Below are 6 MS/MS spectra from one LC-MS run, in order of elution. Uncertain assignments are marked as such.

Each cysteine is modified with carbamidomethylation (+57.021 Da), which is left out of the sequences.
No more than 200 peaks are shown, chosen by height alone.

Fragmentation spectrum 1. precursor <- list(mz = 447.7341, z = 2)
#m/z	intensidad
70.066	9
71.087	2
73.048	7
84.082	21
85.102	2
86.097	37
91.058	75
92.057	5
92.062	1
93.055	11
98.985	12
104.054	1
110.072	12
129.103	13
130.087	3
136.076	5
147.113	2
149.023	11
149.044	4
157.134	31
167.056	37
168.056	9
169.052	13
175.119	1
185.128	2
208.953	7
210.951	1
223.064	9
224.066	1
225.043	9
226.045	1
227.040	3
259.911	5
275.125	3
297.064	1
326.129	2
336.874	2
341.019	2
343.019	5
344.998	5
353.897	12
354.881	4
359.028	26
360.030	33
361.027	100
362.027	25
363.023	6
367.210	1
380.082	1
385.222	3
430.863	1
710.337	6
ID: no reliable match

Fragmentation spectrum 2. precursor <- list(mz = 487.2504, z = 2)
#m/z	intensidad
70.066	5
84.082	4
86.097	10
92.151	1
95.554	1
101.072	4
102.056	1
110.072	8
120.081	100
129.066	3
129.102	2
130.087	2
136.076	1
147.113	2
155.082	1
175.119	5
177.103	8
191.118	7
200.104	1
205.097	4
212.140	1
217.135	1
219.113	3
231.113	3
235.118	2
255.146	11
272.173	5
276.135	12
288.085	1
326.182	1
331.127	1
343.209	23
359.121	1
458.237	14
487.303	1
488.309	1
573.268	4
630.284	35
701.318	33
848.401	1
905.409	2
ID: IMRGEDPR, 0.65
Peak annotations: 175.119 (y1), 272.173 (y2), 573.268 (y5), 255.146 (y2-NH3), 217.135 (a2), 70.066 (Imm-P), 86.097 (Imm-L/I), 102.056 (Imm-E)

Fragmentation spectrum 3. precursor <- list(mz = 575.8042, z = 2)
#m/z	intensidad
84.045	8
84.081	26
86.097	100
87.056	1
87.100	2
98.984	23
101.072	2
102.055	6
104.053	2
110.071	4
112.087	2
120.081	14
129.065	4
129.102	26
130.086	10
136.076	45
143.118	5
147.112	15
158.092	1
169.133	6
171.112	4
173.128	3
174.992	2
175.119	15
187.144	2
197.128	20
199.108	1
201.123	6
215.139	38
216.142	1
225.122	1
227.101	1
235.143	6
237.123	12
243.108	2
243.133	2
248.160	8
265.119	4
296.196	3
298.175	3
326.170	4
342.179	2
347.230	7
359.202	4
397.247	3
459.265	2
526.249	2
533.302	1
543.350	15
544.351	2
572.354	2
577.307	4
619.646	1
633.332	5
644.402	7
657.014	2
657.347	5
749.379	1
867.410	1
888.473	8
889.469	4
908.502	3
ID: TIEAIEM(ox)LSK, 0.35
Peak annotations: 147.112 (y1), 347.230 (y3), 215.139 (b2), 657.347 (b6), 129.102 (y1-H2O), 130.086 (y1-NH3), 197.128 (b2-H2O), 326.170 (b3-H2O), 187.144 (a2), 173.128 (internal-LS-CO), 201.123 (internal-LS), 225.122 (internal-IE-H2O), 243.133 (internal-IE), 84.045 (Imm-E-H2O), 84.081 (Imm-K-NH3), 86.097 (Imm-L/I), 102.055 (Imm-E), 104.053 (Imm-M), 87.100 (Imm-L/I iso1), 216.142 (b2 iso1)

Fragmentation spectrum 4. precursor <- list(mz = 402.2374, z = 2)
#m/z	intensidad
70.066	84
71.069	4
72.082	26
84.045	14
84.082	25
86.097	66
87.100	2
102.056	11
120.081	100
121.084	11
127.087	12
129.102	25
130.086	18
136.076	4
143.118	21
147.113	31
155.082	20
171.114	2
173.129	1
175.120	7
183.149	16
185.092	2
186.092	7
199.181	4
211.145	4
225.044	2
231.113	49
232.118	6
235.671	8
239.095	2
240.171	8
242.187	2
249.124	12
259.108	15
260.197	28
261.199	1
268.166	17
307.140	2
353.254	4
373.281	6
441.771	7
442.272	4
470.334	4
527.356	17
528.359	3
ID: EFGPILK, 0.95
Precursor mass error: +1.7 ppm
Bond coverage: 5 of 6
Peak annotations: 147.113 (y1), 260.197 (y2), 373.281 (y3), 470.334 (y4), 235.671 (y4++), 527.356 (y5), 129.102 (y1-H2O), 130.086 (y1-NH3), 242.187 (y2-H2O), 259.108 (b2-H2O), 102.056 (a1), 249.124 (a2), 127.087 (internal-GP-CO), 155.082 (internal-GP), 183.149 (internal-PI-CO), 211.145 (internal-PI), 268.166 (internal-GPI), 70.066 (Imm-P), 84.045 (Imm-E-H2O), 84.082 (Imm-K-NH3), 86.097 (Imm-L/I), 120.081 (Imm-F), 71.069 (Imm-P iso1), 87.100 (Imm-L/I iso1), 121.084 (Imm-F iso1), 261.199 (y2 iso1), 528.359 (y5 iso1)

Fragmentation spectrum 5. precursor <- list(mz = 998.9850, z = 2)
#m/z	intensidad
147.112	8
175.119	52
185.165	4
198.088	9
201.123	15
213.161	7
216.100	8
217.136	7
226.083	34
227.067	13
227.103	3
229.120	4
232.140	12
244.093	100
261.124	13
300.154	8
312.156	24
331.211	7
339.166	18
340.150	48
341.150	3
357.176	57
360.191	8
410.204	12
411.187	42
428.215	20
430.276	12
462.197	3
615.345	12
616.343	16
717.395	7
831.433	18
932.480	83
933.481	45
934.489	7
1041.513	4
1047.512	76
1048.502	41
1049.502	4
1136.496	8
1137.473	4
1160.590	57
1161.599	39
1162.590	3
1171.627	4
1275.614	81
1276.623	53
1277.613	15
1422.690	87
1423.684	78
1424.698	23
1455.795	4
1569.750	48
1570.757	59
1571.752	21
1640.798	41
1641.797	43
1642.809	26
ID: QDIAFFDIDTNTGEVVGR, 0.99
Precursor mass error: +0.8 ppm
Bond coverage: 15 of 17
Peak annotations: 175.119 (y1), 232.140 (y2), 331.211 (y3), 430.276 (y4), 616.343 (y6), 717.395 (y7), 831.433 (y8), 932.480 (y9), 1047.512 (y10), 1160.590 (y11), 1275.614 (y12), 1422.690 (y13), 1569.750 (y14), 1640.798 (y15), 244.093 (b2), 357.176 (b3), 428.215 (b4), 226.083 (b2-H2O), 227.067 (b2-NH3), 339.166 (b3-H2O), 340.150 (b3-NH3), 410.204 (b4-H2O), 411.187 (b4-NH3), 216.100 (a2), 201.123 (internal-DI-CO), 229.120 (internal-DI), 300.154 (internal-DIA), 341.150 (b3-NH3 iso1), 933.481 (y9 iso1), 934.489 (y9 iso2), 1161.599 (y11 iso1), 1276.623 (y12 iso1), 1423.684 (y13 iso1), 1424.698 (y13 iso2), 1570.757 (y14 iso1), 1571.752 (y14 iso2), 1641.797 (y15 iso1), 1642.809 (y15 iso2)

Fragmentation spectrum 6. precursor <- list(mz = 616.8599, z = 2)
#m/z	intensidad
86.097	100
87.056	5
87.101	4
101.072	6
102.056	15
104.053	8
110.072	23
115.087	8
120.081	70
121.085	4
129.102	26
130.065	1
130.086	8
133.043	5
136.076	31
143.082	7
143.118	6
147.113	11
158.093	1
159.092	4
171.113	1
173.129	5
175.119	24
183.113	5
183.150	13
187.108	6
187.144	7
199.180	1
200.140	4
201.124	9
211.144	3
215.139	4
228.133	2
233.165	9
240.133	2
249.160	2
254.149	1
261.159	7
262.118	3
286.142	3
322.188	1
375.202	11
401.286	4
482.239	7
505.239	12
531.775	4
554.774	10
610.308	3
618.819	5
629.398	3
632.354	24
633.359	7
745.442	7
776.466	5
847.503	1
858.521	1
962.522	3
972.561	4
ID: LFNIIPAAAFR, 0.80
Peak annotations: 175.119 (y1), 322.188 (y2), 632.354 (y6), 745.442 (y7), 858.521 (y8), 972.561 (y9), 261.159 (b2), 375.202 (b3), 158.093 (y1-NH3), 233.165 (a2), 183.150 (internal-IP-CO), 200.140 (internal-NI-CO), 211.144 (internal-IP), 228.133 (internal-NI), 240.133 (internal-PAA), 262.118 (internal-FN), 86.097 (Imm-L/I), 87.056 (Imm-N), 120.081 (Imm-F), 87.101 (Imm-L/I iso1), 121.085 (Imm-F iso1), 633.359 (y6 iso1)
Likely interfering peptide: AAEDAFLDLIR/2 at m/z 617.33, with 143.082 (b2), 401.286 (y3), 629.398 (y5), 776.466 (y6), 847.503 (y7)

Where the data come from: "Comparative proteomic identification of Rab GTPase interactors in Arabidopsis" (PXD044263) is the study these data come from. Organism: Arabidopsis thaliana. The study sought candidate interactors of post-Golgi Rab GTPases in Arabidopsis roots. GFP-tagged RAB-A5c, RAB-A2a and RAB-G3f were pulled down with anti-GFP beads from crosslinked microsomes, with untagged wild-type Col-0 plants as control, about three replicates per line. Interactor lists were ranked by comparing the proteomes. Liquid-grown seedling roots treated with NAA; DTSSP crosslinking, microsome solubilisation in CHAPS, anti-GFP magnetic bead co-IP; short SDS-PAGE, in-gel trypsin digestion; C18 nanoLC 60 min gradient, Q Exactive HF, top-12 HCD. Sample details: strain: Col-0; material: roots; treatment: naphthyl acetic acid; dose: 5 µM; time: 3 days after treatment (17 days growth); medium: 0.3x Murashige and Skoog, 1% sucrose, liquid; extract: anti-GFP co-immunoprecipitation of crosslinked microsomes. The proteins underwent trypsin digestion.